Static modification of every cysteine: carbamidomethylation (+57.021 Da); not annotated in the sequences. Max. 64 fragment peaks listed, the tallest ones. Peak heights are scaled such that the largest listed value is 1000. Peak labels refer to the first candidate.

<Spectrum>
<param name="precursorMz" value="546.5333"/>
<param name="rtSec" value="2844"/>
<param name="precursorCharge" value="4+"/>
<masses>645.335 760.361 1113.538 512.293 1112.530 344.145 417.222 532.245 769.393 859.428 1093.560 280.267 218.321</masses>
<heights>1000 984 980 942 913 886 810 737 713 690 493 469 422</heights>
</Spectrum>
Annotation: 344.145 [internal LDD] | 417.222 [y3] | 512.293 [b4] | 532.245 [y4] | 645.335 [y5] | 760.361 [y6] | 769.393 [b6] | 859.428 [y7] | 1112.530 [b9] | 1113.538 [b9 13C]
Sequence: NRLQQELDDLVVDLDNQR
Probability: 90%
Precursor error: +2.9 ppm
Backbone bonds with an ion: 8 of 17
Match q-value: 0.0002
From protein: Myosin-11 (MYH11, P35749)
Species: Homo sapiens
Residues the ladder does not order: N1-Q4, Q5-E6, L7-D9, L10-V11, N16-R18

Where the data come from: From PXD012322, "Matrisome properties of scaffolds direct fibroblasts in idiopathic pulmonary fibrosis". The sample comes from Homo sapiens. Sample conditions: clinical group: healthy. Digestion enzyme: trypsin. Fragmentation: HCD; instrument: Q Exactive.